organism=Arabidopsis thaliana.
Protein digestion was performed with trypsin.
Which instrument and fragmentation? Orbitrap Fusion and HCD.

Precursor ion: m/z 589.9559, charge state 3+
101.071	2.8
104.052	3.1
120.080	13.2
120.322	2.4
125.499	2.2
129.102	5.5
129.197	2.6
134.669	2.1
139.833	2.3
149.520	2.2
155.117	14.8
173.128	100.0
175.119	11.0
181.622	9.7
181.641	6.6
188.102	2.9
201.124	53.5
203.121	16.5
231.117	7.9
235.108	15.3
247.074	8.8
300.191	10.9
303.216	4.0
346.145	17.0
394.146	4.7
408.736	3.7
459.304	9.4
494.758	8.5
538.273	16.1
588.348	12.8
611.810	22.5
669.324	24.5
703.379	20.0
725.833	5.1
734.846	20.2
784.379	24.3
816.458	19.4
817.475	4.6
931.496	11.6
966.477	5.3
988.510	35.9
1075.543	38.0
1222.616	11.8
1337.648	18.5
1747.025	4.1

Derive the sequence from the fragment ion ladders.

Taking the precursor at m/z 589.9559 with its charge of 3+, we get a neutral mass of 1766.846 Da.

From a start of water plus a proton (19.018), the y ions read from the C-terminal end:
y1 175.119: +156.101 = R
y2 303.216: +128.097 = K
y(n) 459.304: +156.088 = a mass that would fit R, or G + V
y(n) 588.348: +129.044 = E
y(n) 703.379: +115.031 = D
y(n) 816.458: +113.079 = L/I
y(n) 931.496: +115.038 = D
y(n) 988.510: +57.014 = G
y(n) 1075.543: +87.033 = S
y(n) 1222.616: +147.073 = F
y(n) 1337.648: +115.032 = D
From the last y ion to the whole peptide (MH+): 430.21 = unidentified residues

The b series goes from the N-terminus, and its starting value is a proton (1.007):
b2 201.124: +200.117 = a mass that would fit L/I + S, or T + V
b3 300.191: +99.067 = V

From b 300.191, y 1337.648 and the neutral mass: 131.02 = M

Result: <gap 200.117>VMDFSGDLDE<gap 156.088>KR, incomplete where a mass is shown. I and L are not distinguished.

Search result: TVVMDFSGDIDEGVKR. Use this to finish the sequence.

TV weighs 200.116, for the gap of 200.117.
GV weighs 156.090, for the gap of 156.088.
The whole peptide comes to 1766.851 Da, against 1766.846 measured.

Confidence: almost certain
Peak assignments: 173.128 -> a2, 201.124 -> b2, 1075.543 -> y10, 988.510 -> y9, 669.324 -> y12++, 784.379 -> y14++, 611.810 -> y11++, 734.846 -> y13++, 703.379 -> y6, 816.458 -> y7, 1337.648 -> y12, 346.145 -> internal VMD, 203.121 -> internal VM-CO, 538.273 -> y10++, 235.108 -> internal FS, 120.080 -> imm(F), 588.348 -> y5, 1222.616 -> y11, 931.496 -> y8, 175.119 -> y1, 300.191 -> b3, 459.304 -> y4, 247.074 -> internal MD, 494.758 -> y9++, 231.117 -> internal VM, 725.833 -> y13-H2O++, 394.146 -> internal MDF, 303.216 -> y2, 408.736 -> y7++, 104.052 -> imm(M)